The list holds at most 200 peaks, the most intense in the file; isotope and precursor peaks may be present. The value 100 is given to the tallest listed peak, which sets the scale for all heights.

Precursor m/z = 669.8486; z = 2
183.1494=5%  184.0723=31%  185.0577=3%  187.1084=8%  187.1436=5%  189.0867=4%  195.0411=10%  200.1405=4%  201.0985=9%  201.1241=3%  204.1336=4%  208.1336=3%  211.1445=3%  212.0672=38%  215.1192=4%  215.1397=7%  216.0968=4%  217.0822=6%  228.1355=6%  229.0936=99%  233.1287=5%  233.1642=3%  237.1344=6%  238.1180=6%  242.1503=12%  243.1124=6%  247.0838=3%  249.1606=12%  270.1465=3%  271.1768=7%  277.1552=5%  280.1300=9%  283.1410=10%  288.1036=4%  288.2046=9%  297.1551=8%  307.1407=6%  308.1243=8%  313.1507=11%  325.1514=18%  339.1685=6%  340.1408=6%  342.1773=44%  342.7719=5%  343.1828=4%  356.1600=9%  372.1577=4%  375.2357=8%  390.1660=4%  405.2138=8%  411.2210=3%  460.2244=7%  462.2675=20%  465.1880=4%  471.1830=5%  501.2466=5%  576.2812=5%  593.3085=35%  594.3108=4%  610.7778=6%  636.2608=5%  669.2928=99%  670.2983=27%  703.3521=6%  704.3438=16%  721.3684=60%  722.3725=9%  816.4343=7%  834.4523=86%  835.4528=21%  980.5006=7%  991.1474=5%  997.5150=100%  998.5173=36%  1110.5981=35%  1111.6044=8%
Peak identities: y8 at 997.5150, b2 at 229.0936, y7 at 834.4523, y6 at 721.3684, b3 at 342.1773, b2-17 at 212.0672, y8 13C at 998.5173, y5 at 593.3085, y9 at 1110.5981, y7 13C at 835.4528, y4 at 462.2675, b3-17 at 325.1514, y6-17 at 704.3438, internal LY-28 at 249.1606, internal LQ at 242.1503, y6 13C at 722.3725, a2 at 201.0985, y2 at 288.2046, y5(2+) at 297.1551, internal YLQ at 405.2138, y3 at 375.2357, y9 13C at 1111.6044, internal LQMS at 460.2244, y2-17 at 271.1768, y7-18 at 816.4343, internal NL at 228.1355, y6-18 at 703.3521, y5-17 at 576.2812, internal LY at 277.1552, y5 13C at 594.3108, internal NL-28 at 200.1405, b3 13C at 343.1828, internal SL at 201.1241
Proposed peptides:
#1 NNLYLQMSSLR (prob. 99%)
PTMs: none
Theoretical neutral mass: 1337.6762 Da
Intensity explained: 67%
Bonds covered: 8 of 10
Neutral mass: 1337.683 Da

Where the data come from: Protease used: trypsin. Instrument used: Q Exactive. Fragmentation used: HCD.